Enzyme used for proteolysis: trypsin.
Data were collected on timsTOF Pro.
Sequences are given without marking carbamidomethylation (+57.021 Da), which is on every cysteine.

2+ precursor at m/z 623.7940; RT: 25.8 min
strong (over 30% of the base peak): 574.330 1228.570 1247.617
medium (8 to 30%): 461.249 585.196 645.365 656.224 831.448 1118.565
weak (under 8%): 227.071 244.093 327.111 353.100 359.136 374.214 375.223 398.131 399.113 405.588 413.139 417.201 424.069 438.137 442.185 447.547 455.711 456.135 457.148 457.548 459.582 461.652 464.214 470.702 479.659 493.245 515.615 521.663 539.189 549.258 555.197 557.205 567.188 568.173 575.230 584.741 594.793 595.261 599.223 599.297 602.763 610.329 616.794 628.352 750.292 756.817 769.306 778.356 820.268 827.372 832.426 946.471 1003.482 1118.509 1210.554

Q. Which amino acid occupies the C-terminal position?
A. That is arginine (R).

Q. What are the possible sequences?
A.
#1 QDGDWALSAQR: very high

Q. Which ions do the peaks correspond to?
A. 244.093 = b2, 359.136 = internal-GDW, 374.214 = y3, 398.131 = b4-H2O, 399.113 = b4-NH3, 461.249 = y4, 493.245 = y9-H2O 2+, 574.330 = y5, 585.196 = b5-NH3, 645.365 = y6, 656.224 = b6-NH3, 769.306 = b7-NH3, 831.448 = y7, 946.471 = y8, 1003.482 = y9, 1118.509 = y10

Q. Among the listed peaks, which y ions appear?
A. y3, y4, y5, y6, y7, y8, y9 and y10.

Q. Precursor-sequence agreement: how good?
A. m/z (calc) = 623.7942; error = -0.3 ppm.

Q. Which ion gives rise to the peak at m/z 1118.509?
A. m/z 1118.509 is labelled y10, which refers to the last 10 residues (DGDWALSAQR), charge 1+.

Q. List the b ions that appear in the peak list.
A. b2.